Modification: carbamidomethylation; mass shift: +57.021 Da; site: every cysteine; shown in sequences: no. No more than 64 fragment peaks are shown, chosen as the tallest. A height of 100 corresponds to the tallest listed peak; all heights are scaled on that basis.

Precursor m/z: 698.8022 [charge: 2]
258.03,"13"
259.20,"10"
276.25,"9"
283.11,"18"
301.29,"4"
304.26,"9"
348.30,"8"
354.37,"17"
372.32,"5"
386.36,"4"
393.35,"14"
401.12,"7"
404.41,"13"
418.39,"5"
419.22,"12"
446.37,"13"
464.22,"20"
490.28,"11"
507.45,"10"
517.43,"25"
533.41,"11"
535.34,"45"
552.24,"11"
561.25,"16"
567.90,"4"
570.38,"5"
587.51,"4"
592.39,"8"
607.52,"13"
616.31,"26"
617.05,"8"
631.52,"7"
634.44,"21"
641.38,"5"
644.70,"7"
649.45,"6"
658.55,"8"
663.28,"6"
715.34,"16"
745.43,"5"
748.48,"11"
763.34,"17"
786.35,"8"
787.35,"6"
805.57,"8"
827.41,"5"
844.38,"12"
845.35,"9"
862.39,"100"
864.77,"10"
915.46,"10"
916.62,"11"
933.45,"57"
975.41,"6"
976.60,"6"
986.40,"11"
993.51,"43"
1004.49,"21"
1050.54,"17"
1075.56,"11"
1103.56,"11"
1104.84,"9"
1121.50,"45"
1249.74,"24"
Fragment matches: 276.25 = y2, 404.41 = y4, 533.41 = y5, 634.44 = y6, 748.48 = y7, 805.57 = y8, 862.39 = y9, 933.45 = y10, 1004.49 = y11, 1075.56 = y12, 393.35 = b4, 464.22 = b5, 535.34 = b6, 592.39 = b7, 649.45 = b8, 763.34 = b9, 993.51 = b11, 1050.54 = b12, 1121.50 = b13, 1249.74 = b14, 386.36 = y4-H2O, 616.31 = y6-H2O, 844.38 = y9-H2O, 915.46 = y10-H2O, 986.40 = y11-H2O, 304.26 = b3-H2O, 446.37 = b5-H2O, 517.43 = b6-H2O, 631.52 = b8-H2O, 745.43 = b9-H2O, 975.41 = b11-H2O, 1103.56 = b13-H2O, 507.45 = a6
Top candidate: YSAAAAGGNTEGAQE (confidence 0.99)
PTMs: none; Mass error: -0.3 ppm; Explained intensity: 70%; Bond coverage: 12 of 14; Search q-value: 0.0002; From protein: Checkpoint signal transducer rad24 (rad24, P42656); Location: 239-253; Organism: Schizosaccharomyces pombe; Residues whose order the peaks leave open: Y1-A3

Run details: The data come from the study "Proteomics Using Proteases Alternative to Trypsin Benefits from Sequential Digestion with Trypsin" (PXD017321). The sample material stems from Schizosaccharomyces pombe OY26. Instrument = LTQ Orbitrap Elite; fragmentation = CID. Expect fragment mass errors of up to 0.5 m/z.